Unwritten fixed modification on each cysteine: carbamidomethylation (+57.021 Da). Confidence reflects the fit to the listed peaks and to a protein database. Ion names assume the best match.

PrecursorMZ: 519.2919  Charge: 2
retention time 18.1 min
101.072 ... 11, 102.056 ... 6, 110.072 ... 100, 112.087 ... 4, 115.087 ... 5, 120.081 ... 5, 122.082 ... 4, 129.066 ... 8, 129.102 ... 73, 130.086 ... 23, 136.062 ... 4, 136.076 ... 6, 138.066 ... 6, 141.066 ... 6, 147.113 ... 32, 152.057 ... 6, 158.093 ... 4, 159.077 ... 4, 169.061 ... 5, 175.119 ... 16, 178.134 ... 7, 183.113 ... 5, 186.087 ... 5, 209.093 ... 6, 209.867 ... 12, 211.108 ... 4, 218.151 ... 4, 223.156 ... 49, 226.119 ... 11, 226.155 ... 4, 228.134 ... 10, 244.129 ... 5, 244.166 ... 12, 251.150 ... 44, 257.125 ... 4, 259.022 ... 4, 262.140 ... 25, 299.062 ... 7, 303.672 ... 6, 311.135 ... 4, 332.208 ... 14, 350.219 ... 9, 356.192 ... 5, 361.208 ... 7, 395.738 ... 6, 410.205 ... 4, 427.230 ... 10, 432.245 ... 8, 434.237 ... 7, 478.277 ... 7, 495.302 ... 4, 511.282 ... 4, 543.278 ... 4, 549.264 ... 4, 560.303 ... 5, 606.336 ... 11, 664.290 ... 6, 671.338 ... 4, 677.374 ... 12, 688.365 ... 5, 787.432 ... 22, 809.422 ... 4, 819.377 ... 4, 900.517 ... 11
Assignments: 147.113 (y1); 262.140 (y2); 361.208 (y3); 432.245 (y4); 560.303 (y5); 688.365 (y6); 787.432 (y7); 900.517 (y8); 251.150 (b2); 350.219 (b3); 478.277 (b4); 606.336 (b5); 303.672 (b5++); 677.374 (b6); 129.102 (y1-H2O); 130.086 (y1-NH3); 244.129 (y2-H2O); 543.278 (y5-NH3); 671.338 (y6-NH3); 332.208 (b3-H2O); 223.156 (a2); 228.134 (internal VQ); 257.125 (internal QQ); 356.192 (internal VQQ); 427.230 (internal VQQA); 101.072 (immonium Q); 110.072 (immonium H)
Candidate: HLVQQAVDK
Estimated confidence: 0.99
Close rivals: -
Elemental formula: C45H76N14O14 | Error: +2.6 ppm | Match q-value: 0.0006 | Precursor neutral mass: 1036.569 Da

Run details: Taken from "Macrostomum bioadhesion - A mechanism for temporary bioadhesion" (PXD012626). Sample from Macrostomum lignano. Sample conditions: strain: DV1. The proteins were cleaved with trypsin. Spectra were acquired by HCD fragmentation; the instrument was Q Exactive.